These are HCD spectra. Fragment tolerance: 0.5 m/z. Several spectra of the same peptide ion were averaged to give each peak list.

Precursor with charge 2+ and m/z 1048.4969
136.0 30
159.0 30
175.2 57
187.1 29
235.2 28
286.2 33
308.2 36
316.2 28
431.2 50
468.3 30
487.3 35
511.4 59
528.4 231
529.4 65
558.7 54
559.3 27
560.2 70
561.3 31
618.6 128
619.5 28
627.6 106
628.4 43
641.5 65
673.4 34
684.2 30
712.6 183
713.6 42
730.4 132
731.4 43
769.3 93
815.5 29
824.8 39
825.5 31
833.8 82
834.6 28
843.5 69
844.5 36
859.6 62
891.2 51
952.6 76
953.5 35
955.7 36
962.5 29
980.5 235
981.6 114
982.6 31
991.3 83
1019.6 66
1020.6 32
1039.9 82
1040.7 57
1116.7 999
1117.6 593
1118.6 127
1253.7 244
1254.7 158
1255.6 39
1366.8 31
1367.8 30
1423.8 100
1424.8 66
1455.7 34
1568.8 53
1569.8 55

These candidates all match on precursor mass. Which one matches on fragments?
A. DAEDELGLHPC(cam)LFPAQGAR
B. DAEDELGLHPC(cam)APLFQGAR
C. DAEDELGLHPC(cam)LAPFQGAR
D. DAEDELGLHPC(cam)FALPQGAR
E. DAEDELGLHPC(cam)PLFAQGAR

Candidate D: DAEDELGLHPC(cam)FALPQGAR. Matched b and y ions stand at 25 for A, 25 for B, 25 for C, 29 for D and 25 for E.

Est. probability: 0.99
Peaks accounted for:
- y1, 175.2
- b2, 187.1
- y3-NH3, 286.2
- b3, 316.2
- b4, 431.2
- y5-NH3, 511.4
- y5, 528.4
- y5 isotope, 529.4
- b5, 560.2
- b5 isotope, 561.3
- y11++, 627.6
- y6, 641.5
- b6, 673.4
- y13++ or y7, 712.6
- b7, 730.4
- b7 isotope, 731.4
- y14++, 769.3
- a8, 815.5
- y15++ or b15++, 833.8
- b8, 843.5
- b8 isotope, 844.5
- y8, 859.6
- y16++, 891.2
- y17++, 955.7
- b9-H2O, 962.5
- b9, 980.5
- b9 isotope, 981.6
- y18++, 991.3
- y9, 1019.6
- y9 isotope, 1020.6
- precursor-H2O++, 1039.9
- y10, 1116.7
- y10 isotope, 1117.6
- y11, 1253.7
- y11 isotope, 1254.7
- y13, 1423.8
- y13 isotope, 1424.8
- b13, 1455.7
- b14, 1568.8
- b14 isotope, 1569.8